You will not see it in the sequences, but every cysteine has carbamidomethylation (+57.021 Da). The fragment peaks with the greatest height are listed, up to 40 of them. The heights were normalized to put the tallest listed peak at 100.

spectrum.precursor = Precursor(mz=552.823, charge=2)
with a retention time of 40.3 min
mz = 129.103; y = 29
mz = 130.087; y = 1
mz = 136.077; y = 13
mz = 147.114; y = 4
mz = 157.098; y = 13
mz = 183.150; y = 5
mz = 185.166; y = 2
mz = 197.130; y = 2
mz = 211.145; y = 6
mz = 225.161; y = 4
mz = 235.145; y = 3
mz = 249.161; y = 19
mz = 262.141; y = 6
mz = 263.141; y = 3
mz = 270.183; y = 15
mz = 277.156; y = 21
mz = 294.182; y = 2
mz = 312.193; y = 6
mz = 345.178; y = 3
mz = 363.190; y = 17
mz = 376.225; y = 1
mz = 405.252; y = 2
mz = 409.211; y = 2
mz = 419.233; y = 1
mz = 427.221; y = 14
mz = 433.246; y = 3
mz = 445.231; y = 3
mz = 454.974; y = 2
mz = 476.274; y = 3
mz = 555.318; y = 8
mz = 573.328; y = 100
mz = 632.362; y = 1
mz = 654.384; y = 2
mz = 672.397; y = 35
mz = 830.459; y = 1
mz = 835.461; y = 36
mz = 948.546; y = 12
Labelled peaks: y(1) +K = 147.114; y(2) +D = 262.141; y(3) +T = 363.190; y(4) +L = 476.274; y(5) +P = 573.328; y(6) +V = 672.397; y(7) +Y = 835.461; y(8) +I = 948.546; b(2) +GV = 157.098; b(3) +I = 270.183; b(4) +Y = 433.246; y(1)-NH3 = 130.087; y(3)-H2O = 345.178; y(5)-H2O = 555.318; y(6)-H2O = 654.384; a(2) = 129.103; a(4) = 405.252; PL-CO internal = 183.150; VP internal = 197.130; PL internal = 211.145; YV-CO internal = 235.145; IY-CO internal = 249.161; YV internal = 263.141; IY internal = 277.156; PLT-H2O internal = 294.182; PLT internal = 312.193; VIY internal = 376.225; PLTD internal = 427.221; imm. Y = 136.077
Proposed peptide: GVIYVPLTDK
Reliability: confident, 99%
PTMs: none; Explained intensity: 96%; Protein match: Protein-L-isoaspartate(D-aspartate) O-methyltransferase (PCMT1, P22061); Species: Homo sapiens; Precursor neutral mass: 1103.631 Da; Residues whose order the peaks leave open: G1-V2

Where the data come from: The analysed material came from Homo sapiens. Ion dissociation was performed by HCD.